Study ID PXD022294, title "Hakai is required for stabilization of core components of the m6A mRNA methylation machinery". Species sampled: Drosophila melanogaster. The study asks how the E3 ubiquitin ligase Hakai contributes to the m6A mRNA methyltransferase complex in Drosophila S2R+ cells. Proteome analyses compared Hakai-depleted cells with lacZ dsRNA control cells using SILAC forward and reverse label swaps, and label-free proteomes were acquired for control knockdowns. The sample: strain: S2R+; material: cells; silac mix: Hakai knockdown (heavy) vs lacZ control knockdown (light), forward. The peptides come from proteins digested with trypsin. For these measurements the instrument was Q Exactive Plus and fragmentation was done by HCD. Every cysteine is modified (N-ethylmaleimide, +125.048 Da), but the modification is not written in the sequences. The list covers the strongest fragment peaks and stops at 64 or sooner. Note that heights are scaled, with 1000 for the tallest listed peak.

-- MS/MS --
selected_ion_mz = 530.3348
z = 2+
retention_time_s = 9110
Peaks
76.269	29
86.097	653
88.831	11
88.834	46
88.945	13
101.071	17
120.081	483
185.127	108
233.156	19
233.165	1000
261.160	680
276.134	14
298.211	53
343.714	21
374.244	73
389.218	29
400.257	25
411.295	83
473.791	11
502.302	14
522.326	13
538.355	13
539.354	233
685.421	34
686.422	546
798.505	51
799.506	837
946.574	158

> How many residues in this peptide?
Residue count: 8.

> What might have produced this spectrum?
LFLFQLLR[Label:13C(6)15N(4)]
Confidence: high, 99%
Competing matches: none found

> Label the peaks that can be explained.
{"a2": 233.165, "y6": 799.506, "b2": 261.160, "immonium L/I": 86.097, "y5": 686.422, "immonium F": 120.081, "y4": 539.354, "y7": 946.574, "y1": 185.127, "y3": 411.295, "b3": 374.244, "y2": 298.211, "internal LFQ": 389.218, "y6++": 400.257, "y5++": 343.714, "immonium Q": 101.071, "internal FQ": 276.134, "internal LFQL": 502.302, "y4-NH3": 522.326, "y7++": 473.791}

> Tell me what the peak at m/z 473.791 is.
m/z 473.791 is assigned as y7++, that is, the last 7 residues (FLFQLLR), charge 2+.

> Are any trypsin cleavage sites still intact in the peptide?
It has none.